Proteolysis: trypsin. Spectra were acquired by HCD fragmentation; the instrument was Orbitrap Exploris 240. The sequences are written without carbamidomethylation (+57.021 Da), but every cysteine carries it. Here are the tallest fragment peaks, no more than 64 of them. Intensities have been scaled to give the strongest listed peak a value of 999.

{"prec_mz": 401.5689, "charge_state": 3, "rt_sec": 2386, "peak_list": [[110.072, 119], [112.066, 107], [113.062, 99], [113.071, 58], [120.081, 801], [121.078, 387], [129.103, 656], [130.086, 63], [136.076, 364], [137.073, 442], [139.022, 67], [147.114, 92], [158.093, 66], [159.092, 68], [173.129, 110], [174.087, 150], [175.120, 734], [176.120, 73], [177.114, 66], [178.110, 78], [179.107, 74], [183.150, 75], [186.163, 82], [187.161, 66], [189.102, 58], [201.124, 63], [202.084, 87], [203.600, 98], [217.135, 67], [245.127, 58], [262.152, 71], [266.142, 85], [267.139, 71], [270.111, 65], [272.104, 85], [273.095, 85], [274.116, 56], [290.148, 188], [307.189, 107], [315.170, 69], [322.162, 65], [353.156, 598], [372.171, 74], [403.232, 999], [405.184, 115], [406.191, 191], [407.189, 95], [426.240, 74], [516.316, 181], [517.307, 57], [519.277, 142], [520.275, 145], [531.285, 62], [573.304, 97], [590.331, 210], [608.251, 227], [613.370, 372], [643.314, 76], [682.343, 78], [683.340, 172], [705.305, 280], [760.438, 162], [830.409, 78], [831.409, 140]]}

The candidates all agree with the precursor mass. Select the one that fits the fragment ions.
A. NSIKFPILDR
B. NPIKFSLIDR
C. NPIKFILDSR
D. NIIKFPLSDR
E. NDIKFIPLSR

A
Matching b and y ions: 10 for A, 4 for B, 2 for C, 2 for D and 2 for E.

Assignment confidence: 0.99
Assignments: 403.232 y3, 120.081 immonium F, 175.120 y1, 613.370 y5, 590.331 b5, 290.148 y2, 516.316 y4, 760.438 y6, 174.087 a2, 307.189 y5(2+), 573.304 b5-NH3, 202.084 b2, 426.240 b4-NH3, 315.170 b3, 158.093 y1-NH3